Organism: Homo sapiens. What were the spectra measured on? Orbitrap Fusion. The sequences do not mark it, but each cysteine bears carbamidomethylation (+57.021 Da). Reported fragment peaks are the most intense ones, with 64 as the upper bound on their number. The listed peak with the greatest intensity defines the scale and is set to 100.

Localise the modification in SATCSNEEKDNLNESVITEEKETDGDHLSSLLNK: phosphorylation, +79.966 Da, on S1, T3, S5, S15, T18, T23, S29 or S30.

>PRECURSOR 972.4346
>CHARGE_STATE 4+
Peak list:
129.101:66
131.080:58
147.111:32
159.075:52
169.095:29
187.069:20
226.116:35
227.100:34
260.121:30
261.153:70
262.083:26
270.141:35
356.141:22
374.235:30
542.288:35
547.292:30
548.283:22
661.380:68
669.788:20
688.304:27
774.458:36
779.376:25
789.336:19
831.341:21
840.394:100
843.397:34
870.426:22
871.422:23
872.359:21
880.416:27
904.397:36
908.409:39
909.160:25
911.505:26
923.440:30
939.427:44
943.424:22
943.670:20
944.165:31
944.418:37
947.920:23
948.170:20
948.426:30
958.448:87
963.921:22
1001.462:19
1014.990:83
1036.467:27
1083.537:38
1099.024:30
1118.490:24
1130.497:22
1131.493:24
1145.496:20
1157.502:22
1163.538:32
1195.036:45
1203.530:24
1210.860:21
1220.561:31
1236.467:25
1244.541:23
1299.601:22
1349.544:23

y17^2 at 958.448 and y18^2 at 1014.990 can be matched with the modification on S15, but not with it on T18. ion(s): y17^2 at 958.448 and y18^2 at 1014.990 | fits: S15 | does not fit: T23. On the basis of b11 at 1236.467 and b12 at 1349.544, the site that fits is S15, not S5. It sits on S15: SATCSNEEKDNLNES(ph)VITEEKETDGDHLSSLLNK.

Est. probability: 95%
Peak annotations:
129.101 y1-H2O
131.080 y2^2
147.111 y1
159.075 b2
260.121 b3
261.153 y2
262.083 internal-TC
374.235 y3
542.288 y10^2
661.380 y6
774.458 y7
947.920 parent-H3PO4^4
948.170 parent-H3PO4^4 M+1
948.426 parent-H3PO4^4 M+2
958.448 y17^2
1014.990 y18^2
1203.530 y21-H2O^2
1236.467 b11
1349.544 b12